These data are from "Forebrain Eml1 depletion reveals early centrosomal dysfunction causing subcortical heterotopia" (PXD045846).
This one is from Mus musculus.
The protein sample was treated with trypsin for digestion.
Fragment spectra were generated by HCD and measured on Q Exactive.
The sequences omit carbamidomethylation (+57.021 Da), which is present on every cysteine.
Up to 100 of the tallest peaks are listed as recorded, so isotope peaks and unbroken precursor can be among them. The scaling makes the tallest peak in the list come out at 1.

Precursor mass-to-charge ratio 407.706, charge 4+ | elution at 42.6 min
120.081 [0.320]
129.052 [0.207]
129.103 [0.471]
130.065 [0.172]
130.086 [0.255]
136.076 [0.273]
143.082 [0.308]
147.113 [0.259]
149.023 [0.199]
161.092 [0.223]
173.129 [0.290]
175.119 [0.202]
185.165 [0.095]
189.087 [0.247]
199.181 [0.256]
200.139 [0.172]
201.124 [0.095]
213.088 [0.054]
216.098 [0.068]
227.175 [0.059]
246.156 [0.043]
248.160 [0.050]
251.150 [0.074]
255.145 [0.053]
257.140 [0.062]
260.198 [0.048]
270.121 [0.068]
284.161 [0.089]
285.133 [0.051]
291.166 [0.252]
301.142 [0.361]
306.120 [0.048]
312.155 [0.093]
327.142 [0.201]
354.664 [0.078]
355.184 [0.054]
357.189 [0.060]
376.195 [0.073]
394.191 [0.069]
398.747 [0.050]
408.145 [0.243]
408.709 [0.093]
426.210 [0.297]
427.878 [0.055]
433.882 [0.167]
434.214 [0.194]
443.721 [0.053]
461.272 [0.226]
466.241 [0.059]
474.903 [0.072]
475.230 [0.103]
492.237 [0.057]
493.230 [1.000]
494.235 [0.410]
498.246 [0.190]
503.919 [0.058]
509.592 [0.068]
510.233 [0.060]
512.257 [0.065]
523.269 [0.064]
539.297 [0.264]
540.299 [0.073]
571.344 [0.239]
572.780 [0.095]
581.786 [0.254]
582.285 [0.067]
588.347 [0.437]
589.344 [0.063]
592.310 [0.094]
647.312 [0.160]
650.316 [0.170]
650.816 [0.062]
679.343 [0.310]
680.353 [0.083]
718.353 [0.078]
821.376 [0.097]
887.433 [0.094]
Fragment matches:
| m/z | ion |
|---|---|
| 129.10 | y1-H2O |
| 120.08 | F immonium |
| 679.34 | y7 |
| 147.11 | y1 |
| 130.09 | y1-NH3 |
| 581.79 | y11(2+) |
| 291.17 | y3 |
| 461.27 | y5 |
| 434.21 | y12(3+)+i |
| 650.32 | y12(2+) |
| 433.88 | y12(3+) |
| 475.23 | b8(2+) |
| 572.78 | y11-H2O(2+) |
| 592.31 | y6 |
| 887.43 | y9 |
| 312.16 | b3-NH3 |
| 509.59 | y14(3+) |
| 216.10 | b2 |
| 582.29 | y11(2+)+i |
| 650.82 | y12(2+)+i |
| 510.23 | b9-NH3(2+) |
| 466.24 | b4 |
Ranking:
* TNLHFQAHSMGLGSK	99%
Chemical formula: C70H110N22O21S; Cleavages seen: 10 of 14; Observed mass: 1626.795 Da; Peptide ends: one end was not made by the enzyme